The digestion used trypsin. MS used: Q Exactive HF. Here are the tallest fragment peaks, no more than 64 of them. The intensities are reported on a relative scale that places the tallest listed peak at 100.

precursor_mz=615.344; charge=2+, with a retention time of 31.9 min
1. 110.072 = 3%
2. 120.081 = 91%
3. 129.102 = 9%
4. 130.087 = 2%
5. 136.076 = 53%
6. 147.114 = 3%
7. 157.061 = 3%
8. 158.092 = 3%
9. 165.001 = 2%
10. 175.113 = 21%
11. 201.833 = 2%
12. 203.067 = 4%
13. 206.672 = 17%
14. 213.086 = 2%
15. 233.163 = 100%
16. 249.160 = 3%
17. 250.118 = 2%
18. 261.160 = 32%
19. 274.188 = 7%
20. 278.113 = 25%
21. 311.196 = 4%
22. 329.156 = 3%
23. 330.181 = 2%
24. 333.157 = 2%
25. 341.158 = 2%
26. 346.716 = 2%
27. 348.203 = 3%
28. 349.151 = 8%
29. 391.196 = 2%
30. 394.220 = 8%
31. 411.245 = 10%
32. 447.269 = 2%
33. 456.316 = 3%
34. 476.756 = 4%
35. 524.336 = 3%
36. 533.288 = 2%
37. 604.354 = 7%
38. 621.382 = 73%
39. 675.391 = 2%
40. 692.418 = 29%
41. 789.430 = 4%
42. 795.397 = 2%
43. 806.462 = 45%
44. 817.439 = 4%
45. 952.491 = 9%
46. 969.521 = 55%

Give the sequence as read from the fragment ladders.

A neutral mass of 1228.673 Da follows from the precursor at m/z 615.344 with charge 2+.

y series | from C-terminus | start H2O + H+ (19.018):
y2 274.188: +255.170 = perhaps R + V (order unknown)
y3 411.245: +137.057 = H
y4 524.336: +113.091 = L/I
y5 621.382: +97.046 = P
y6 692.418: +71.036 = A
y7 806.462: +114.044 = N
y8 969.521: +163.059 = Y
Gap between the last y ion and the whole peptide (MH+): 260.16 = perhaps F + L/I (order unknown)

Reading, N- to C-terminus: [260.16 Da]YNAPLH[255.170 Da] (unresolved stretches are given as masses). Leu and Ile weigh the same, so both are written L.

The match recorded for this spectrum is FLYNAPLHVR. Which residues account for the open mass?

- FL: calculated 260.152, observed 260.16
- VR: calculated 255.170, observed 255.170
Total: 1228.672 Da calculated, 1228.673 Da from the precursor.

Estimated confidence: 0.99
What each peak is: imm. H (110.072); imm. F (120.081); imm. Y (136.076); y1-NH3 (158.092); a2 (233.163); int. YN-CO (250.118); b2 (261.160); y2 (274.188); int. YN (278.113); y5(2+) (311.196); y6(2+) (346.716); int. PLH (348.203); int. YNA (349.151); int. LYN (391.196); y3-NH3 (394.220); y3 (411.245); int. PLHV (447.269); y8-NH3(2+) (476.756); y4 (524.336); y9-NH3(2+) (533.288); y5-NH3 (604.354); y5 (621.382); y6-NH3 (675.391); y6 (692.418); y7-NH3 (789.430); y7 (806.462); y8-NH3 (952.491); y8 (969.521)